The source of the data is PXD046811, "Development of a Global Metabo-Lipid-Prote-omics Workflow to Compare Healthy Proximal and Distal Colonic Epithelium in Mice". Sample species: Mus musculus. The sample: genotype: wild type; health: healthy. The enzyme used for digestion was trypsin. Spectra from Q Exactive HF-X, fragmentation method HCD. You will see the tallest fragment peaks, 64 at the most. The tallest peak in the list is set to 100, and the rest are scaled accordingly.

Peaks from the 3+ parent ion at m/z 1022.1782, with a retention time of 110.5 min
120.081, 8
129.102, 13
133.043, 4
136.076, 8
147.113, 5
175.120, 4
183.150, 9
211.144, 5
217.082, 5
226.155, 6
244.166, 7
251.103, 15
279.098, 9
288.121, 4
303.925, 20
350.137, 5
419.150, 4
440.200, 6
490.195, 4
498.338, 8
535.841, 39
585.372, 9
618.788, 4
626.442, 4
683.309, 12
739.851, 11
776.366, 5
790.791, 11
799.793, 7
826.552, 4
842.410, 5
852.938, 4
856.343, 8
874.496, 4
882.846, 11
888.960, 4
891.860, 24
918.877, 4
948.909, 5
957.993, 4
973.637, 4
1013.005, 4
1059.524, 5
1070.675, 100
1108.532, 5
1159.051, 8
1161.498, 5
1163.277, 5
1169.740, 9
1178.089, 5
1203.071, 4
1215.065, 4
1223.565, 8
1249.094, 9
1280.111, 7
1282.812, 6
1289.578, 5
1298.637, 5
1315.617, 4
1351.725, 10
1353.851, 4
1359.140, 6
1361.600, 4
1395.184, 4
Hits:
1) DGNC[+57.0215]TDC[+57.0215]IKDC[+57.0215]TSALALVPFSIKPLLR [highly likely]
Modifications: carbamidomethylation on C4, carbamidomethylation on C7 and carbamidomethylation on C11
Monoisotopic mass: 3063.5191 Da
Error: -2.1 ppm
Explained intensity: 52%
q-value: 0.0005
Source protein: Mitochondrial import receptor subunit TOM34 (Tomm34, Q9CYG7)
Protein's organism: Mus musculus
Precursor neutral mass: 3063.513 Da
Residues the ladder does not order: D1-A14, S21-I22, P24-L26
Marked peaks:
  175.12 y1+
  498.34 y4+
  626.44 y5+
  826.55 y7+
  973.64 y8+
  1070.68 y9+
  535.84 y9++
  1169.74 y10+
  585.37 y10++
  1282.81 y11+
  1353.85 y12+
  799.79 b14++
  856.34 b15++
  891.86 b16++
  790.79 b14-H2O++
  882.85 b16-H2O++
  183.15 internal PL-CO
  211.14 internal PL
  217.08 internal TD
  226.16 internal KP
  490.20 internal TDC[+57.0215]I
  120.08 Imm-F
  133.04 Imm-C(cam)